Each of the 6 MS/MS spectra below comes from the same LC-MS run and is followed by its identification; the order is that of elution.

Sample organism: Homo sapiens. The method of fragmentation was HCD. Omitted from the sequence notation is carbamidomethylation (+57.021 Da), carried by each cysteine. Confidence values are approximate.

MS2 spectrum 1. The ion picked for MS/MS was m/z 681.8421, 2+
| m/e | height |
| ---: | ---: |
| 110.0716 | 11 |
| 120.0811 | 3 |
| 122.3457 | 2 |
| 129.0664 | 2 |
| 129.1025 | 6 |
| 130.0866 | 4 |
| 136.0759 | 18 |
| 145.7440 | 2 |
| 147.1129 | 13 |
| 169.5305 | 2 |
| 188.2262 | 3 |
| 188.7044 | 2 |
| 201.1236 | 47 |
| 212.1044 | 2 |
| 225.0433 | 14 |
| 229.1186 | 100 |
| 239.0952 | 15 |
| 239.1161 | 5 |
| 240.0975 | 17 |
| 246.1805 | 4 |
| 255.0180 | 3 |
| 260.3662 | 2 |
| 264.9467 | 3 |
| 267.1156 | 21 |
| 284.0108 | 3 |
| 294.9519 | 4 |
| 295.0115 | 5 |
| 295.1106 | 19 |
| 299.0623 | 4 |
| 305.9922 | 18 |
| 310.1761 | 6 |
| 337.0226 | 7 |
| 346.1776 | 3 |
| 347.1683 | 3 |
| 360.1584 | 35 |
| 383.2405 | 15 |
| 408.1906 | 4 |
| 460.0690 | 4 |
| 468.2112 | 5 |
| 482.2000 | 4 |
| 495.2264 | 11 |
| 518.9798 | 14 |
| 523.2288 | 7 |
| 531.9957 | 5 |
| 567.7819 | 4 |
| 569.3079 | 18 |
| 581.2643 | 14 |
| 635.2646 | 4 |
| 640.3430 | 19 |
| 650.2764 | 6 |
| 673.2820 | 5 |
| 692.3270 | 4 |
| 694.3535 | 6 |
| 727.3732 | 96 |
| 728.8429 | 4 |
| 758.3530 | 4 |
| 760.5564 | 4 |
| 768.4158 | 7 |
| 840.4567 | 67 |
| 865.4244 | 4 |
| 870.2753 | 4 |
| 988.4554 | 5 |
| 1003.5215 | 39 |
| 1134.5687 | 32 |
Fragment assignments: {"147.1129": "y(1) +K", "246.1805": "y(2) +V", "383.2405": "y(3) +H", "569.3079": "y(5) +GE", "640.3430": "y(6) +A", "727.3732": "y(7) +S", "840.4567": "y(8) +I", "1003.5215": "y(9) +Y", "1134.5687": "y(10) +M", "567.7819": "y(10)++", "229.1186": "b(2) +VE", "360.1584": "b(3) +M", "523.2288": "b(4) +Y", "129.1025": "y(1)-H2O", "130.0866": "y(1)-NH3", "201.1236": "a(2)", "495.2264": "a(4)", "129.0664": "AG internal", "267.1156": "MY-CO internal", "295.1106": "MY internal", "110.0716": "imm. H", "136.0759": "imm. Y"}
Possible identities:
- VEMYISAGEHVK: almost certain
Calculated mass: 1361.6649 Da
Protein: Intraflagellar transport protein 122 homolog (IFT122, Q9HBG6)
Position in protein: 768-779

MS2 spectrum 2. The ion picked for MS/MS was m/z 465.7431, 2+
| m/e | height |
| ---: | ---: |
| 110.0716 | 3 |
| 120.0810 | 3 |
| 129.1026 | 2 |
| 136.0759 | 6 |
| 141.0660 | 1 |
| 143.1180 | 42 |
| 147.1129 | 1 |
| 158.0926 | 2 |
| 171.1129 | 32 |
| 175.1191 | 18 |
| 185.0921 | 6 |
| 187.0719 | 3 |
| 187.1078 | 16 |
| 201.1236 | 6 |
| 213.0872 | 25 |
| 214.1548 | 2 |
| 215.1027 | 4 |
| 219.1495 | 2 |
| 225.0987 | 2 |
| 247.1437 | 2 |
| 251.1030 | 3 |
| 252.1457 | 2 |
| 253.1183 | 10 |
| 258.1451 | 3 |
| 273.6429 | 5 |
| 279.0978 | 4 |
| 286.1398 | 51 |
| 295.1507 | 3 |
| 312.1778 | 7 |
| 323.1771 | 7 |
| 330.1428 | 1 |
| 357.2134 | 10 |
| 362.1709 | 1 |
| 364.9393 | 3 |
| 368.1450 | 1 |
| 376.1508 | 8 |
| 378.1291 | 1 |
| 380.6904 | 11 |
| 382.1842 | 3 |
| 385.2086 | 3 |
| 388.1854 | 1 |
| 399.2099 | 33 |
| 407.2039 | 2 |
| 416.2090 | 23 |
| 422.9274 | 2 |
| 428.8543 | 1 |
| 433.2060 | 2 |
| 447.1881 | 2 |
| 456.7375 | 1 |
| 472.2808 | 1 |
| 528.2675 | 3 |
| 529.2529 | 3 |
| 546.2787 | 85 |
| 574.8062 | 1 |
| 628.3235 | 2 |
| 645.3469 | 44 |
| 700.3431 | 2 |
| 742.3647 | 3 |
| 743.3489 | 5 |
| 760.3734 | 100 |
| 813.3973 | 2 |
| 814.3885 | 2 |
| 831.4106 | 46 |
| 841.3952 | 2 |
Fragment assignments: {"175.1191": "y(1) +R", "312.1778": "y(2) +H", "399.2099": "y(3) +S", "546.2787": "y(4) +F", "273.6429": "y(4)++", "645.3469": "y(5) +V", "323.1771": "y(5)++", "760.3734": "y(6) +D", "380.6904": "y(6)++", "831.4106": "y(7) +A", "416.2090": "y(7)++", "171.1129": "b(2) +VA", "286.1398": "b(3) +D", "385.2086": "b(4) +V", "158.0926": "y(1)-NH3", "295.1507": "y(2)-NH3", "382.1842": "y(3)-NH3", "528.2675": "y(4)-H2O", "529.2529": "y(4)-NH3", "628.3235": "y(5)-NH3", "742.3647": "y(6)-H2O", "743.3489": "y(6)-NH3", "813.3973": "y(7)-H2O", "814.3885": "y(7)-NH3", "407.2039": "y(7)-H2O++", "143.1180": "a(2)", "258.1451": "a(3)", "357.2134": "a(4)", "456.7375": "precursor-H2O++", "187.0719": "AD internal", "187.1078": "DV-CO internal", "215.1027": "DV internal", "219.1495": "VF-CO internal", "225.0987": "SH internal", "247.1437": "VF internal", "362.1709": "DVF internal", "433.2060": "ADVF internal", "110.0716": "imm. H", "120.0810": "imm. F"}
Possible identities:
- VADVFSHR: almost certain
Calculated mass: 929.4719 Da
Protein: Ubiquitin carboxyl-terminal hydrolase 11 (USP11, P51784)
Position in protein: 542-549

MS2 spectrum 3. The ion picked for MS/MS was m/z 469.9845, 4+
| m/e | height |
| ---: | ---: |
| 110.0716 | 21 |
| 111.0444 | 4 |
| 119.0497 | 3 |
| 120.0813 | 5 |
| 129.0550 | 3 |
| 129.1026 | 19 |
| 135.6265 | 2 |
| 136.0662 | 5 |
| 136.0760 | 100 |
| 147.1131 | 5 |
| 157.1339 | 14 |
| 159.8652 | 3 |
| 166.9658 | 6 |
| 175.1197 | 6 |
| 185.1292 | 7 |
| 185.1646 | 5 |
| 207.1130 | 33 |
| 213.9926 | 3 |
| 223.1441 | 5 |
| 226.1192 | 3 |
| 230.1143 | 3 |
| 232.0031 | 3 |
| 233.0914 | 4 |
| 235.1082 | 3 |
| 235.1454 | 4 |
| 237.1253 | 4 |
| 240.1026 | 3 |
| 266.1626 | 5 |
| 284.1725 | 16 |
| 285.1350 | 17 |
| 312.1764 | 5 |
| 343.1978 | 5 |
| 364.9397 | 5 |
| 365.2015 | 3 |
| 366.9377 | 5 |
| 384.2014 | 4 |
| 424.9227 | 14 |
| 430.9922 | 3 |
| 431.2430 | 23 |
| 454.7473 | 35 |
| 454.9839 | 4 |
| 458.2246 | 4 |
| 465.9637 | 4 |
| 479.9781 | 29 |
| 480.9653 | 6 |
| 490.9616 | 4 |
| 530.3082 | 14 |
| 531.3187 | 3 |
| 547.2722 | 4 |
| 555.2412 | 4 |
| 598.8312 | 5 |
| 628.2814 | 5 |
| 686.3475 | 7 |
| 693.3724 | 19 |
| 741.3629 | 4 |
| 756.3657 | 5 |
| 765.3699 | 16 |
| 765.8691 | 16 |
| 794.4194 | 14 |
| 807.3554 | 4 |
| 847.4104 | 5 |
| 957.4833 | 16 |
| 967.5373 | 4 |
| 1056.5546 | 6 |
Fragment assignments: {"147.1131": "y(1) +K", "284.1725": "y(2) +H", "431.2430": "y(3) +F", "530.3082": "y(4) +V", "693.3724": "y(5) +Y", "794.4194": "y(6) +T", "957.4833": "y(7) +Y", "1056.5546": "y(8) +V", "765.3699": "y(12)++", "185.1292": "b(2) +IA", "129.1026": "y(1)-H2O", "266.1626": "y(2)-H2O", "756.3657": "y(12)-H2O++", "157.1339": "a(2)", "207.1130": "AY-CO internal", "235.1082": "AY internal", "285.1350": "FH internal", "343.1978": "DKV internal", "384.2014": "VFH internal", "458.2246": "DDKV internal", "110.0716": "imm. H", "120.0813": "imm. F", "136.0760": "imm. Y", "765.8691": "y(12)++ M+1"}
Possible identities:
- IAYDDDKVYTYVFHK: almost certain
Calculated mass: 1875.9043 Da
Protein: WD repeat-containing protein 19 (WDR19, Q8NEZ3)
Position in protein: 574-588

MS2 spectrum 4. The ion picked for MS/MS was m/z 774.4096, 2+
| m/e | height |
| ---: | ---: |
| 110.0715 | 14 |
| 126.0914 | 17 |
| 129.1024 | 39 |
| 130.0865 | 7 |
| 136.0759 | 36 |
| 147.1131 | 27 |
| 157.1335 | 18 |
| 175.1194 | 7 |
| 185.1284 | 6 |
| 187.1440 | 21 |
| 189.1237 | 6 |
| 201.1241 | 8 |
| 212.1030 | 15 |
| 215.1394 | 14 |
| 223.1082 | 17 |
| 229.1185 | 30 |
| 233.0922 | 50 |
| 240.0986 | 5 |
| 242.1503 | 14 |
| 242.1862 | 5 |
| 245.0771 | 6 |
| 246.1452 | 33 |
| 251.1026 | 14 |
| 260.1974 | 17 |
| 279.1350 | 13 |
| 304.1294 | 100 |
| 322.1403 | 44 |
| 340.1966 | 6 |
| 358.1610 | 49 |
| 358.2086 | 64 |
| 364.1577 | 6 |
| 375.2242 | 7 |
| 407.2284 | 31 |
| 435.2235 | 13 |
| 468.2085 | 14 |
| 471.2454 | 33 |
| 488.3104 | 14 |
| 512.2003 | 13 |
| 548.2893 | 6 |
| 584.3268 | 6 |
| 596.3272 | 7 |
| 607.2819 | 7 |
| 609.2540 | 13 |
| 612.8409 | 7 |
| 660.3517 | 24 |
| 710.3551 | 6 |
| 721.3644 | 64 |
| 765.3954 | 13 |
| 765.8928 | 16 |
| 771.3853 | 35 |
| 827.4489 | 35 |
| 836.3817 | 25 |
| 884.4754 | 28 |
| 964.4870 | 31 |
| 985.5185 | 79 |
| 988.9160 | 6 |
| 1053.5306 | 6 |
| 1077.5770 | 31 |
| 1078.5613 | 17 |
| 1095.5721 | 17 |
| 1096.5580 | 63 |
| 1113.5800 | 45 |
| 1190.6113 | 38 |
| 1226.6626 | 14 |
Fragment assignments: {"147.1131": "y(1) +K", "358.2086": "y(3) +PN", "721.3644": "y(6) +PEH", "836.3817": "y(7) +D", "964.4870": "y(8) +K", "1077.5770": "y(9) +L", "660.3517": "y(11)++ +EI", "229.1185": "b(2) +LD", "358.1610": "b(3) +E", "471.2454": "b(4) +I", "584.3268": "b(5) +L", "827.4489": "b(7) +KD", "1190.6113": "b(10) +PEH", "129.1024": "y(1)-H2O", "130.0865": "y(1)-NH3", "340.1966": "y(3)-H2O", "607.2819": "y(5)-NH3", "201.1241": "a(2)", "765.3954": "precursor-H2O++", "765.8928": "precursor-NH3++", "110.0715": "imm. H"}
Possible identities:
- LDEILKDPEHPNK: almost certain
Calculated mass: 1546.7991 Da
Protein: WD repeat-containing protein 35 (WDR35, Q9P2L0)
Position in protein: 648-660

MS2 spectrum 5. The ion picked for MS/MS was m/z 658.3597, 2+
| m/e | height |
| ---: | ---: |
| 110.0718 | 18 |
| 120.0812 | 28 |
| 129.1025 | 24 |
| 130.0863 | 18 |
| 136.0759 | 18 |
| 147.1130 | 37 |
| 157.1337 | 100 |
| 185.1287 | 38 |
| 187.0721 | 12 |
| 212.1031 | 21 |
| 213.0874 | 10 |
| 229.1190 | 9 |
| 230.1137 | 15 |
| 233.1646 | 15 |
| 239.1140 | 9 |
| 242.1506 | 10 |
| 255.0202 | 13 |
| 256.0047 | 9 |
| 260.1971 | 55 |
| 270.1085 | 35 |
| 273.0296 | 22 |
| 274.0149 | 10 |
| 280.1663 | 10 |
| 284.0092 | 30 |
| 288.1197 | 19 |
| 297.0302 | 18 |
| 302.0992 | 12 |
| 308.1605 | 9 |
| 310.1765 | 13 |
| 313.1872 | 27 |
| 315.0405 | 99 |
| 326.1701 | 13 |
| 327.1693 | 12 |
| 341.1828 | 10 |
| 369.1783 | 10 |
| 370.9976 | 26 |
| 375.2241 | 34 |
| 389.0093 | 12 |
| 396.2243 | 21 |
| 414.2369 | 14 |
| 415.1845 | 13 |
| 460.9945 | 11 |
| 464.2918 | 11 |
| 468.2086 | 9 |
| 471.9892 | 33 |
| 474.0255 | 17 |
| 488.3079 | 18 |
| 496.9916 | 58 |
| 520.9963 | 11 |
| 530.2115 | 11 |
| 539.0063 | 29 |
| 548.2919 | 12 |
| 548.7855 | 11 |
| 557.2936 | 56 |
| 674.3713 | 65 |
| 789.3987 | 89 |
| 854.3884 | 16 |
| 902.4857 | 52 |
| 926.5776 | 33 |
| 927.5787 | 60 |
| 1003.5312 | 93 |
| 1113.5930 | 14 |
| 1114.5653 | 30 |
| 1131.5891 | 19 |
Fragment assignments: {"147.1130": "y(1) +K", "260.1971": "y(2) +L", "375.2241": "y(3) +D", "488.3079": "y(4) +I", "674.3713": "y(6) +GE", "789.3987": "y(7) +D", "902.4857": "y(8) +L", "1003.5312": "y(9) +T", "1131.5891": "y(10) +Q", "185.1287": "b(2) +AI", "313.1872": "b(3) +Q", "414.2369": "b(4) +T", "129.1025": "y(1)-H2O", "130.0863": "y(1)-NH3", "1114.5653": "y(10)-NH3", "557.2936": "y(10)-H2O++", "396.2243": "b(4)-H2O", "157.1337": "a(2)", "187.0721": "GE internal", "212.1031": "QT-H2O internal", "229.1190": "LD internal", "230.1137": "QT internal", "242.1506": "IQ internal", "302.0992": "DGE internal", "415.1845": "LDGE internal"}
Possible identities:
- AIQTLDGEIDLK: almost certain
Calculated mass: 1314.7031 Da
Protein: Intraflagellar transport protein 43 homolog (IFT43, Q96FT9)
Position in protein: 144-155

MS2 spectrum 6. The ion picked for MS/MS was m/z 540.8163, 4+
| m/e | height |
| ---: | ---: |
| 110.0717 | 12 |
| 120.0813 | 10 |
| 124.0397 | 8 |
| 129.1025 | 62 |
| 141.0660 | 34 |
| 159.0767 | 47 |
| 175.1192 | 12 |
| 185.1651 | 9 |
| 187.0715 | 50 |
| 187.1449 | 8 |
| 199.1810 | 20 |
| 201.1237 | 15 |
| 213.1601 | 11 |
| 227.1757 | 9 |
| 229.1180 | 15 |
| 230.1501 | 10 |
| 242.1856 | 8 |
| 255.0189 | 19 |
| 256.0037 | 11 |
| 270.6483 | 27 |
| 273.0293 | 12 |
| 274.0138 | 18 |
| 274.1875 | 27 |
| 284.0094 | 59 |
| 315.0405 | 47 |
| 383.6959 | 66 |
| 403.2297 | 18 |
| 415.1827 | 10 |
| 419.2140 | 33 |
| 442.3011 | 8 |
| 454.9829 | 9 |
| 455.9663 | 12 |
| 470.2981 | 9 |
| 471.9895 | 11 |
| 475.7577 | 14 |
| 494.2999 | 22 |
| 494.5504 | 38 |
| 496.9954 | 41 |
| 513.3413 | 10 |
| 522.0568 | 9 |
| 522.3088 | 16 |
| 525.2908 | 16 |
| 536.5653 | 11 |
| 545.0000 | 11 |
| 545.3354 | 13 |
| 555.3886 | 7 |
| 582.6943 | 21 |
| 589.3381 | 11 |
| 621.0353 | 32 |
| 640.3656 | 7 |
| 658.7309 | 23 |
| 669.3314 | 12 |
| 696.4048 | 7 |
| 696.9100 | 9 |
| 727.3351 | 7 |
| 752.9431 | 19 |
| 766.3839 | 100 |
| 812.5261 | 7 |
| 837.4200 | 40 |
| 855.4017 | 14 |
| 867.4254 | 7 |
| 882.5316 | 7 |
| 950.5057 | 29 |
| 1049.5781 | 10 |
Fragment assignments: {"175.1192": "y(1) +R", "274.1875": "y(2) +V", "403.2297": "y(3) +E", "270.6483": "y(4)++ +H", "669.3314": "y(5) +E", "766.3839": "y(6) +P", "383.6959": "y(6)++", "837.4200": "y(7) +A", "419.2140": "y(7)++", "950.5057": "y(8) +L", "475.7577": "y(8)++", "1049.5781": "y(9) +V", "525.2908": "y(9)++", "589.3381": "y(10)++ +K", "696.4048": "y(12)++ +LT", "752.9431": "y(13)++ +L", "545.0000": "y(14)+++ +K", "582.6943": "y(15)+++ +L", "621.0353": "y(16)+++ +D", "658.7309": "y(17)+++ +I", "494.2999": "y(17)++++", "187.0715": "b(2) +GE", "415.1827": "b(4) +ID", "882.5316": "b(8)", "159.0767": "a(2)", "185.1651": "VL-CO internal", "199.1810": "LL-CO internal", "201.1237": "ID-CO internal", "213.1601": "VL internal", "227.1757": "LL internal", "229.1180": "ID internal", "230.1501": "TK internal", "242.1856": "LK internal", "442.3011": "LTKV internal", "470.2981": "IDLK internal", "110.0717": "imm. H", "494.5504": "y(17)++++ M+1", "545.3354": "y(14)+++ M+1", "696.9100": "y(12)++ M+1"}
Possible identities:
- GEIDLKLLTKVLAPEHEVR: almost certain
Calculated mass: 2159.2314 Da
Protein: Intraflagellar transport protein 43 homolog (IFT43, Q96FT9)
Position in protein: 150-168